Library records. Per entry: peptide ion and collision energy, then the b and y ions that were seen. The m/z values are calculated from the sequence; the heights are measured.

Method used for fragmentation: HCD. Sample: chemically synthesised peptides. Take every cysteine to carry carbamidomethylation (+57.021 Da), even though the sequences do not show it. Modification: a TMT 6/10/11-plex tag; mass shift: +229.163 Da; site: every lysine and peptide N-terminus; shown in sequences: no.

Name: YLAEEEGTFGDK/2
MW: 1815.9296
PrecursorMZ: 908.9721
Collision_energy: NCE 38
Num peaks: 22
376.2757 999 y1
393.2336 889 b1
491.3027 90 y2
506.3176 500 b2
548.3242 240 y3
577.3547 310 b3
695.3926 160 y4
706.3973 260 b4
796.4402 70 y5
835.4399 210 b5
853.4617 180 y6
964.4825 150 b6
982.5043 100 y7
1021.5040 80 b7
1111.5469 70 y8
1122.5516 70 b8
1240.5895 60 y9
1269.6200 30 b9
1311.6266 90 y10
1326.6415 10 b10
1424.7107 70 y11
1441.6685 60 b11

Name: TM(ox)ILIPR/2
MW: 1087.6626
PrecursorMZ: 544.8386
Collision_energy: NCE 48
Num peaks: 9
175.1190 746 y1
272.1717 999 y2
331.2179 464 b1
385.2558 127 y3
478.2533 352 b2
498.3398 169 y4
591.3373 239 b3
611.4239 155 y5
704.4214 56 b4

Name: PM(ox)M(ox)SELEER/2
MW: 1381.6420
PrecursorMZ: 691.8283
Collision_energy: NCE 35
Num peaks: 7
175.1190 599 y1
304.1616 999 y2
546.2882 166 y4
675.3308 67 y5
762.3629 33 y6
837.3684 33 b5
1079.4950 33 b7

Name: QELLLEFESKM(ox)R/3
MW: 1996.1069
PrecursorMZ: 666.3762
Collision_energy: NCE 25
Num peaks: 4
383.7258 666 y4^2
521.7812 999 y6^2
713.4395 333 b4
955.5662 666 b6

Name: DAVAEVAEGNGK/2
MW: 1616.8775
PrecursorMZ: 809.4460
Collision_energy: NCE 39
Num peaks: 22
345.1971 769 b1
376.2757 210 y1
416.2343 949 b2
433.2972 370 y2
515.3027 829 b3
547.3401 140 y3
586.3398 539 b4
604.3616 579 y4
715.3824 999 b5
733.4042 300 y5
804.4413 500 y6
814.4508 410 b6
885.4879 240 b7
903.5097 240 y7
1014.5305 180 b8
1032.5522 140 y8
1071.5520 50 b9
1103.5895 260 y9
1185.5948 60 b10
1202.6578 80 y10
1242.6163 20 b11
1273.6949 90 y11

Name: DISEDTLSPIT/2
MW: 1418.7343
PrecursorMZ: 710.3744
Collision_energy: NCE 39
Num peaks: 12
120.0655 30 y1
233.1496 80 y2
330.2024 190 y3
345.1971 999 b1
417.2344 30 y4
458.2812 579 b2
545.3132 170 b3
674.3558 150 b4
789.3828 549 b5
890.4305 350 b6
1003.5145 130 b7
1090.5465 70 b8